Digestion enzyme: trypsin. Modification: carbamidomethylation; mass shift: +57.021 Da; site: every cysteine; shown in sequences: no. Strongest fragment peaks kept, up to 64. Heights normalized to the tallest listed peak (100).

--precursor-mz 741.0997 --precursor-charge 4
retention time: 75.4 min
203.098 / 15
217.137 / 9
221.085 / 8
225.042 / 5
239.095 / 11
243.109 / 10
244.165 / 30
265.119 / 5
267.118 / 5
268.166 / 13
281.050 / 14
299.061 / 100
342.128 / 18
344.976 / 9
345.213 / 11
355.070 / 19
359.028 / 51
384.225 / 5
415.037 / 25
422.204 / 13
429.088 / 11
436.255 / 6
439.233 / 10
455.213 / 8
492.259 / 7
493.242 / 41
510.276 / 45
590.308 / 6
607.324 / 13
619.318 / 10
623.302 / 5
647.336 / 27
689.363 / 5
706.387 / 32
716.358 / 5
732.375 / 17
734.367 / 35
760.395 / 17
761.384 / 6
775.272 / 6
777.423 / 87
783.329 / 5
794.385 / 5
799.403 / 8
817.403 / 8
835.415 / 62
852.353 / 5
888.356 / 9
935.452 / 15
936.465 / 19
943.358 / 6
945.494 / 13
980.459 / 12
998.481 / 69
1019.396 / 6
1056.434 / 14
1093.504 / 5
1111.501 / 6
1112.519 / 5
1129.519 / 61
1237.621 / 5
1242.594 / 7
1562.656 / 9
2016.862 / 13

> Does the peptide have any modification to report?
No modifications to list.

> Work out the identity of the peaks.
y2+ (244.165), y3+ (345.213), y6+ (590.308), y7+ (647.336), y8+ (734.367), y9+ (835.415), y10+ (998.481), y11+ (1129.519), y12+ (1242.594), y14+ (1562.656), y18+ (2016.862), b2+ (243.109), b4+ (439.233), b6+ (607.324), b7+ (706.387), b8+ (777.423), y4-H2O+ (384.225), y8-H2O+ (716.358), y9-H2O+ (817.403), y10-H2O+ (980.459), y11-H2O+ (1111.501), b4-NH3+ (422.204), b5-H2O+ (492.259), b5-NH3+ (493.242), b7-NH3+ (689.363), b8-NH3+ (760.395), internal YT (265.119), internal PVA (268.166), internal PED (342.128), internal PVAPA (436.255), internal PEDL (455.213), internal PAPEDL (623.302), internal PEDLCC (775.272)

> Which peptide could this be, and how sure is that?
QNPVAPVAPAPEDLCCIMYTSGSTGTPK
Chance of being right: 99%

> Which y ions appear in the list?
y2, y3, y6, y7, y8, y9, y10, y11, y12, y14 and y18.

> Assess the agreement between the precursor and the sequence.
Expected m/z 741.1002; deviation -0.7 ppm.